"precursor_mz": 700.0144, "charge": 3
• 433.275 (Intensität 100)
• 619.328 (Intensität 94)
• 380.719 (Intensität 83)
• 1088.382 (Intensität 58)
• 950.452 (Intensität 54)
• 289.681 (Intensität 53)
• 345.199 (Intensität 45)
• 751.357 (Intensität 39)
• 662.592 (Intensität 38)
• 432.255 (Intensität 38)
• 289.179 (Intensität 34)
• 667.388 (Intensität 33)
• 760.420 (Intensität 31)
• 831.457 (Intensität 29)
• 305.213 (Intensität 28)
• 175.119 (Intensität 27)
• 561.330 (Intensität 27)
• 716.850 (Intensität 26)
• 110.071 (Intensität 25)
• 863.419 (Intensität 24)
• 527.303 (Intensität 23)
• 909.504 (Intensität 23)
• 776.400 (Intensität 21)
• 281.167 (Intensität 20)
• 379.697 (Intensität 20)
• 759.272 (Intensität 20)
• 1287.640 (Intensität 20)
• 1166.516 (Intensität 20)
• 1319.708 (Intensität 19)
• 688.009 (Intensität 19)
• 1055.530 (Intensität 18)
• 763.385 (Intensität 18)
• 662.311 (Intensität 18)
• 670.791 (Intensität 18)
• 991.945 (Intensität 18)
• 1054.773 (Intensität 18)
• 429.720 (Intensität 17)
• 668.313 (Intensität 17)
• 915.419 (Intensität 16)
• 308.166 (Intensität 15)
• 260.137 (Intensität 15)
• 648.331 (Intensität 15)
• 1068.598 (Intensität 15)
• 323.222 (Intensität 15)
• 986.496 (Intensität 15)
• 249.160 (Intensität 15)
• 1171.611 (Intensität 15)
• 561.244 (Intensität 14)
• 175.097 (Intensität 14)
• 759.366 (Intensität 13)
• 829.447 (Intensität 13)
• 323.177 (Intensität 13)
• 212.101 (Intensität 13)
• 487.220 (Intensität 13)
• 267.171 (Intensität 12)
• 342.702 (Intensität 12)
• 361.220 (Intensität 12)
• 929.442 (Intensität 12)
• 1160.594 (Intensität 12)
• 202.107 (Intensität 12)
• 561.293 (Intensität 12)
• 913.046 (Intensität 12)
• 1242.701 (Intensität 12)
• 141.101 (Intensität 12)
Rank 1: [TMTpro]-QQQAATSESSQSEASVR
Estimated probability: 99%
Other contenders: none close
Modified residues: a TMTpro tag on the N-terminus | Molecular formula: C77[13C]7H141N25[15N]2O35 | Calculated mass: 2097.0259 Da | Bond coverage: 13 of 16 | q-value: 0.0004 | From protein: E3 ubiquitin-protein ligase HUWE1 (HUWE1, Q7Z6Z7) | Taxon: Homo sapiens
Interpreted peaks:
ion	m/z
y1	175.119
tag ion	305.213
y3	361.220
y7-H2O 2+	379.697
y4	432.255
b1	433.275
y5	561.293
b2	561.330
y6	648.331
y7-NH3	759.366
b4	760.420
y7	776.400
b5	831.457
y8	863.419
y9	950.452
y11	1166.516

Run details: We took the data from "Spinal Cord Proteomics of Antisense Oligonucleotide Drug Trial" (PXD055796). The sample was sourced from Homo sapiens. Recorded for this sample: run type: fraction series; material: spinal cord tissue; extract: high-pH reversed-phase peptide fraction; fraction: 23. Proteins were subjected to digestion with trypsin. Run on Orbitrap Astral, fragmented with HCD.